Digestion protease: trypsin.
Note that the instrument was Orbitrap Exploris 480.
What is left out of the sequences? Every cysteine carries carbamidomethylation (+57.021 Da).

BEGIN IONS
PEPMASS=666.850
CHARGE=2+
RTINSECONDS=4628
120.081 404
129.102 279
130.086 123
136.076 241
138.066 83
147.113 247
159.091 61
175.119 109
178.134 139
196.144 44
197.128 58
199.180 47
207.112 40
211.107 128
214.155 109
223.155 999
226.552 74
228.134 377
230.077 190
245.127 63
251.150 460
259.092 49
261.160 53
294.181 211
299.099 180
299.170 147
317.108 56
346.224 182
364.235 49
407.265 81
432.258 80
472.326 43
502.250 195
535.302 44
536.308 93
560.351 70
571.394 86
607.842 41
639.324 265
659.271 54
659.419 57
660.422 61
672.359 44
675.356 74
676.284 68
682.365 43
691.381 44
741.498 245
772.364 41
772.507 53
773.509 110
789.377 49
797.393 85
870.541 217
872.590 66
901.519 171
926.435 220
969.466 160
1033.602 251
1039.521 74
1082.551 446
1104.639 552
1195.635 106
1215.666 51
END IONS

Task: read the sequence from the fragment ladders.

Charge 2+ and m/z 666.850 put the neutral mass of the precursor at 1331.685 Da.

Here is the y series, read from the C-terminus and starting from water plus a proton (19.018):
y1 147.113: +128.095 = K
y2 294.181: +147.068 = F
y3 407.265: +113.084 = L/I
y4 536.308: +129.043 = E
y? 969.466: +433.158 = residues left unassigned
y? 1082.551: +113.085 = L/I
y? 1195.635: +113.084 = L/I
Subtract the last y ion from the whole peptide (MH+): 137.06 = H

b ladder from the N-terminus, baseline proton = 1.007:
b2 251.150: +250.143 = maybe H + L/I; order not shown
b3 364.235: +113.085 = L/I
b5 535.302: +171.067 = maybe G + N; order not shown
b6 682.365: +147.063 = F
b7 797.393: +115.028 = D
b8 926.435: +129.042 = E
b9 1039.521: +113.086 = L/I
Remaining mass between the last b ion and MH+ - H2O: 275.16 = maybe F + K; order not shown

Together the steps give HLL(171.067 Da)FDELFK, with each open stretch written as its mass. I and L are not distinguished.

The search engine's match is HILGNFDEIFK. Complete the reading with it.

GN accounts for the 171.067 gap (calc. 171.064).
Peptide mass: 1331.687 Da (calculated).

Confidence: firm
Peaks accounted for: y1 (147.113); y2 (294.181); y3 (407.265); y4 (536.308); y8 (969.466); y9 (1082.551); y10 (1195.635); b2 (251.150); b3 (364.235); b5 (535.302); b6 (682.365); b7 (797.393); b8 (926.435); b9 (1039.521); y1-H2O (129.102); y1-NH3 (130.086); b3-H2O (346.224); a2 (223.155); int(IF) (261.160); F immonium (120.081)
Looks chimeric with: VQAYEGIVIAIR, charge 2, m/z 666.39; its peaks: y1 (175.119); b2 (228.134); b3 (299.170); y4 (472.326); y5 (571.394); y7 (741.498); y8 (870.541); y9 (1033.602); y10 (1104.639)